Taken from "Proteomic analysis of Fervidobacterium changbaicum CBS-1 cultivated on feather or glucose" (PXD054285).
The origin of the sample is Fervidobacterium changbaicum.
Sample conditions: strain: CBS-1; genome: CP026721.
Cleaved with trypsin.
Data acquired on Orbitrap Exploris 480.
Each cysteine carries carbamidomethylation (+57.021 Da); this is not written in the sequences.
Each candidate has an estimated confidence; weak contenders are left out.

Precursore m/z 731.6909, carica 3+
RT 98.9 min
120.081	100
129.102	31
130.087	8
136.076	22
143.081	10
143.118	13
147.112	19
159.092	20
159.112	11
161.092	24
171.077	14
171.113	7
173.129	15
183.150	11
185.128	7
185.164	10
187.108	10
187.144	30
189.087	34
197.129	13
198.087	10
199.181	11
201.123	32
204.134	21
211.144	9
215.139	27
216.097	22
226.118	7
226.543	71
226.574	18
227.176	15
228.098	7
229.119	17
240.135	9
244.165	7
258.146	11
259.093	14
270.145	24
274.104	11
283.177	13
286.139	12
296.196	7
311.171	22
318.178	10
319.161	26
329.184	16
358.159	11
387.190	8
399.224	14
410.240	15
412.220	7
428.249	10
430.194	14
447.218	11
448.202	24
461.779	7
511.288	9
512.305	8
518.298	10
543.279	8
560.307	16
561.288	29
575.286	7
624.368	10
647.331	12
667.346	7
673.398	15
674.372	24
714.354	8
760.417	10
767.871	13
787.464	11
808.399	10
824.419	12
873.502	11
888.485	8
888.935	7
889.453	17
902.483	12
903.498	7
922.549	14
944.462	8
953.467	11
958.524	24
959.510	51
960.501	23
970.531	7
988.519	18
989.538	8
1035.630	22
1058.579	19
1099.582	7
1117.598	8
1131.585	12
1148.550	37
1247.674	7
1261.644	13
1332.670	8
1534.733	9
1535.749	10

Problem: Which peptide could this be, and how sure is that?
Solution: TSVEELSDAICDLLENKEK (confidence 99%)

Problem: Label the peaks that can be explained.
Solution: 147.112 [y1]; 518.298 [y4]; 647.331 [y5]; 760.417 [y6]; 873.502 [y7]; 988.519 [y8]; 1148.550 [y9]; 1261.644 [y10]; 1332.670 [y11]; 1534.733 [y13]; 767.871 [y13^2+]; 824.419 [y14^2+]; 888.935 [y15^2+]; 953.467 [y16^2+]; 189.087 [b2]; 129.102 [y1-18]; 130.087 [y1-17]; 258.146 [y2-18]; 428.249 [y7-18^2+]; 970.531 [y8-18]; 944.462 [y16-18^2+]; 171.077 [b2-18]; 270.145 [b3-18]; 161.092 [a2]; 274.104 [SDA internal]; 358.159 [VEE internal]; 1535.749 [y13 13C]